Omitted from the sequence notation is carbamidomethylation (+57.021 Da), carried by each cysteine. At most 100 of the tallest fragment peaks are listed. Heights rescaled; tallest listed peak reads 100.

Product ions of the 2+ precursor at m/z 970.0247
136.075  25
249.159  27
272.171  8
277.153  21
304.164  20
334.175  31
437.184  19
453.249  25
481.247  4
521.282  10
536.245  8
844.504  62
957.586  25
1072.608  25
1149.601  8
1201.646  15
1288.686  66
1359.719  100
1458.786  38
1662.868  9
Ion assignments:
* 136.075 = Imm-Y
* 249.159 = a2
* 277.153 = b2
* 304.164 = GFV internal
* 334.175 = b3
* 453.249 = a4
* 481.247 = b4
* 521.282 = y5
* 844.504 = y8
* 957.586 = y9
* 1072.608 = y10
* 1201.646 = y11
* 1288.686 = y12
* 1359.719 = y13
* 1458.786 = y14
* 1662.868 = y16
Interpretation: YLGFVASEDLPLLFAGAR 90%
Mods: none | Chemical formula: C92H139N21O25 | Theoretical neutral mass: 1938.0251 Da | Precursor mass error: +5.0 ppm | Matched intensity: 92% | Cleavages seen: 10 of 17 | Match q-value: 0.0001 | Protein match: Glycosyl transferase WbpY (wbpY, Q88LX6)

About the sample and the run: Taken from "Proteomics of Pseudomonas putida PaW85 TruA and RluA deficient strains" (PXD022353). Source species: Pseudomonas putida KT2440. Sample conditions: strain: PaW85 (KT2440 isogenic); material: whole cells; genotype: truA deletion; medium: M9 glucose + casamino acids; time: mid-log phase. Peptides were produced with trypsin as the protease. Mass spectrometer used: LTQ Orbitrap XL.